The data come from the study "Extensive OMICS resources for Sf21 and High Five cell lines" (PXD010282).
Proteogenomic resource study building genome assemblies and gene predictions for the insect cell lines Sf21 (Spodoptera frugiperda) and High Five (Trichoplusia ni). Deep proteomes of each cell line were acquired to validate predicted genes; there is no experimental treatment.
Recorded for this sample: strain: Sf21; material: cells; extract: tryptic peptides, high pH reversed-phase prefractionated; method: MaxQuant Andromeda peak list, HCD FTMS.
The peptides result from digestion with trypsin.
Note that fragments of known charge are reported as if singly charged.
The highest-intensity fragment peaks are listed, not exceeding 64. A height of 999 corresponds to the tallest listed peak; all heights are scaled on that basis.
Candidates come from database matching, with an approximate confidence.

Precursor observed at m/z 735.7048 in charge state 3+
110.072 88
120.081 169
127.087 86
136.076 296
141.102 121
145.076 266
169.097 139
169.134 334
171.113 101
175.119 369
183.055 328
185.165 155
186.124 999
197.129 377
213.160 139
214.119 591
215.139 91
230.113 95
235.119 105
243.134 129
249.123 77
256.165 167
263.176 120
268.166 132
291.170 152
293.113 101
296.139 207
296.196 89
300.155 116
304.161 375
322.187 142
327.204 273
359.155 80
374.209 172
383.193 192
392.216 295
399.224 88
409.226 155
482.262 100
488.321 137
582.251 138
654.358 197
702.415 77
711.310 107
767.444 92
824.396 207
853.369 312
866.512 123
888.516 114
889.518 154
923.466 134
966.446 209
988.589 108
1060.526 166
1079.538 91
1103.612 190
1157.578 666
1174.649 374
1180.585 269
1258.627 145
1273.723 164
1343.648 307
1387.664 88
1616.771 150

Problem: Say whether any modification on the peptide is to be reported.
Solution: No, none.

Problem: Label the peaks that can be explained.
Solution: imm(H) (110.072) | imm(F) (120.081) | imm(Y) (136.076) | y1 (175.119) | a2 (186.124) | b2 (214.119) | y2 (322.187) | b3 (327.204) | int TQE (359.155) | y5 (711.310) | y6 (824.396) | y7 (923.466) | y8 (1060.526) | y9 (1157.578) | y10 (1258.627) | y11 (1387.664) | y13 (1616.771)

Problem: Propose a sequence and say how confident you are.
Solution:
1) NVIVYTQETPHVIMEEFR, probability 0.99